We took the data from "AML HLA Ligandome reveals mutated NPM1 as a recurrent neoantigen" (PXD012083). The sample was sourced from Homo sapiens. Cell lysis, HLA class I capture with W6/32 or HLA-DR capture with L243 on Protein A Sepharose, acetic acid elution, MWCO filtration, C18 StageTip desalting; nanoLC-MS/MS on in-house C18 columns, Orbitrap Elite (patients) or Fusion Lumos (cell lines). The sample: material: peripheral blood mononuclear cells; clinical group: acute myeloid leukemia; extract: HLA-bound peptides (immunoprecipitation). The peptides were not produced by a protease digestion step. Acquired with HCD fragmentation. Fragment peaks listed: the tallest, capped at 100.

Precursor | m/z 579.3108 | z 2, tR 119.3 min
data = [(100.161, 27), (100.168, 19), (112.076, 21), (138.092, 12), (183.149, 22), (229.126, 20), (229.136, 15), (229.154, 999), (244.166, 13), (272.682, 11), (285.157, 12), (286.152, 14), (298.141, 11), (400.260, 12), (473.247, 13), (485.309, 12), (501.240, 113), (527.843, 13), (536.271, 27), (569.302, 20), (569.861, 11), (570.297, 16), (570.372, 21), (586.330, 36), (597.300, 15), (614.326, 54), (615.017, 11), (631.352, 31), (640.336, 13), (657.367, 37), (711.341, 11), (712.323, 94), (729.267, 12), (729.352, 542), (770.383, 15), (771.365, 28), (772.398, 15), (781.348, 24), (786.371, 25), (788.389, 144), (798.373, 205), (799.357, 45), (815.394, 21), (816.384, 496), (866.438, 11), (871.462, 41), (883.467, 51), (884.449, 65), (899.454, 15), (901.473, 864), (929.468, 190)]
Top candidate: RETNLDSLPL (prob. 0.99)
Modifications: none; Explained intensity: 84%; Source protein: Vimentin (VIM, P08670); Protein's organism: Homo sapiens; Observed mass: 1156.607 Da; Order taken from the database: R1-E2, T3-N4, P9-L10
Interpreted peaks: y2 at 229.154, b2 at 286.152, a4 at 473.247, b4 at 501.240, a5 at 586.330, b5-17 at 597.300, b5 at 614.326, b6-18 at 711.341, b6-17 at 712.323, b6 at 729.352, a7 at 788.389, b7-18 at 798.373, b7-17 at 799.357, b7 at 816.384, a8 at 901.473, b8 at 929.468